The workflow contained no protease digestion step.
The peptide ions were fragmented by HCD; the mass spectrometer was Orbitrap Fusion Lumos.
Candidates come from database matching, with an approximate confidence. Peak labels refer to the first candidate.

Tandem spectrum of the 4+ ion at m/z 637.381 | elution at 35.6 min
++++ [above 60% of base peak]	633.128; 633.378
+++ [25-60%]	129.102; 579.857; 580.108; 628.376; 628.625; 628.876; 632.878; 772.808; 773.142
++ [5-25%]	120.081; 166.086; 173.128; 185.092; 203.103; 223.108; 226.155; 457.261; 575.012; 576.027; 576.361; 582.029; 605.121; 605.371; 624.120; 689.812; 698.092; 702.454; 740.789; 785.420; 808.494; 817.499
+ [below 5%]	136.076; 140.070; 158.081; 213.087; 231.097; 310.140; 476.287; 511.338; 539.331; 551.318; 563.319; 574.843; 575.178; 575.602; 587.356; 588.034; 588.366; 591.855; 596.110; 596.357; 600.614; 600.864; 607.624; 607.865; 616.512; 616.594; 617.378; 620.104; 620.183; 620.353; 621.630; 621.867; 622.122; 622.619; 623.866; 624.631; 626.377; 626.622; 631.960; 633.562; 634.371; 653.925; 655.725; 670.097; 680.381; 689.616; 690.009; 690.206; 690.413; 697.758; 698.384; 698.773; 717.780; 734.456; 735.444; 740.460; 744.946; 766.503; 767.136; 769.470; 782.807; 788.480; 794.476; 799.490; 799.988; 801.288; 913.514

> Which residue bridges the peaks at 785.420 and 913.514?
Here the gap is 128.094, a match for lysine (K) with its residue mass of 128.095.

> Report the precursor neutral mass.
2545.495 Da, i.e. (m/z − 1.00728) × 4.

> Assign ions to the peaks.
imm(F) 120.081, y1 166.086, a2 203.103, b2-H2O 213.087, y2 223.108, b2 231.097, y3 310.140, y8^2 457.261, int. SFKL 476.287, y5 551.318, y19^4 579.857, y19^4 iso1 580.108, b14^3 588.034, b14^3 iso1 588.366, y20^4 605.121, y20^4 iso1 605.371, prec-H2O^4 632.878, prec-NH3^4 633.128, prec-NH3^4 iso1 633.378, y6-H2O 680.381, y17^3 697.758, y17^3 iso1 698.092, y6 698.384, y18^3 740.460, y18^3 iso1 740.789, y19^3 772.808, y19^3 iso1 773.142, y7 785.420, b20^3 794.476, b13-H2O^2 808.494, b13^2 817.499, y8 913.514

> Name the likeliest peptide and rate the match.
ETPKKKKKRFSFKKSFKLSGF
Confidence: 0.99